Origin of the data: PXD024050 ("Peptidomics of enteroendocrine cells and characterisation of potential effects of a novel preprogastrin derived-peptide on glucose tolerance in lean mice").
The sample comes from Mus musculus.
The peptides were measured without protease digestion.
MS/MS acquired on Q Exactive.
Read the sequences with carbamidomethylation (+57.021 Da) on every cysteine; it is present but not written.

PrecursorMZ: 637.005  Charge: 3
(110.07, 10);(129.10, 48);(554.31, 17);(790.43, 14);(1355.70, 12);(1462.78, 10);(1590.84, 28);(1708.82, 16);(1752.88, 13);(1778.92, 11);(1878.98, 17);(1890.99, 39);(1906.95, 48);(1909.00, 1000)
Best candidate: [Acetyl]-ASTGASRSLAASPRPPQGR
Probability: 60%
Lower-ranked matches: nothing close
Neutral mass: 1907.993 Da
Peak identities:
- 554.31: y_5
- 1355.70: b_14
- 790.43: y_7-NH3
- 1462.78: y_14-NH3
- 1590.84: y_16-NH3
- 1778.92: y_18-NH3
- 1909.00: prec